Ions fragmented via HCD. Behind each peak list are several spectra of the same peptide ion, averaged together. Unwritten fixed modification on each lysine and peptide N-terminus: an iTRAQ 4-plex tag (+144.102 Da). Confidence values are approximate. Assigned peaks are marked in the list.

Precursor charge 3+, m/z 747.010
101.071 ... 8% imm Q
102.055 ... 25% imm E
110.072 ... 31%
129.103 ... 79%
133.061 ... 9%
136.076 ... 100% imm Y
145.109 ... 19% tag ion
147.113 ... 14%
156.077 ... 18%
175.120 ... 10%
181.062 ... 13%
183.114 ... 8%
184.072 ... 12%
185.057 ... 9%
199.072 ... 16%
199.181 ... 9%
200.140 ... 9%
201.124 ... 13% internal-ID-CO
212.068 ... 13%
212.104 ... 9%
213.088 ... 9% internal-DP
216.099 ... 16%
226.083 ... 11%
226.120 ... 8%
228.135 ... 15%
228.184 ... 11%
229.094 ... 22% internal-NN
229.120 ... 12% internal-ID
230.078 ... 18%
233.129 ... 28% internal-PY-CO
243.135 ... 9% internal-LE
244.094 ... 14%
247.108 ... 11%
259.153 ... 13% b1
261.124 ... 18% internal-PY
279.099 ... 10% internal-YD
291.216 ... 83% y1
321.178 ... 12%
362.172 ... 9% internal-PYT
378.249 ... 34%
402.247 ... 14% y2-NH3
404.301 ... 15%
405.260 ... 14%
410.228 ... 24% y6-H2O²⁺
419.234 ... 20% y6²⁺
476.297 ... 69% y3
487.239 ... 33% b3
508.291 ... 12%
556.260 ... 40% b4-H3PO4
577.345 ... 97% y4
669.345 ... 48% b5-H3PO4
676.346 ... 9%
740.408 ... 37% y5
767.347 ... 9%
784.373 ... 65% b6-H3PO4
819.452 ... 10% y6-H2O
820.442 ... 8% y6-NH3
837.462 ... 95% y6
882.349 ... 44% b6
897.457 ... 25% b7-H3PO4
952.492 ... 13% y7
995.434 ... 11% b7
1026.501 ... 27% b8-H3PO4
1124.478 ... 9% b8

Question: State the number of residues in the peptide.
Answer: 16 residues long.

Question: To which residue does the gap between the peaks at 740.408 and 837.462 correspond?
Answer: The separation is 97.054, consistent with proline (P) at residue mass 97.053.

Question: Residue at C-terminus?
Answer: Lysine, i.e. K.

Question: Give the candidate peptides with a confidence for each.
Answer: NNNS[Phospho]IDLEYDPYTGQK
Confidence in the match: 99%
Runners-up: none

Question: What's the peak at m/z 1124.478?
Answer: At m/z 1124.478: b8, corresponding to the first 8 residues (NNNSIDLE), charge 1+.

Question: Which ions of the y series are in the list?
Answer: y1, y3, y4, y5, y6 and y7.

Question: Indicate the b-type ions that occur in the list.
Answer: b1, b3, b6, b7 and b8.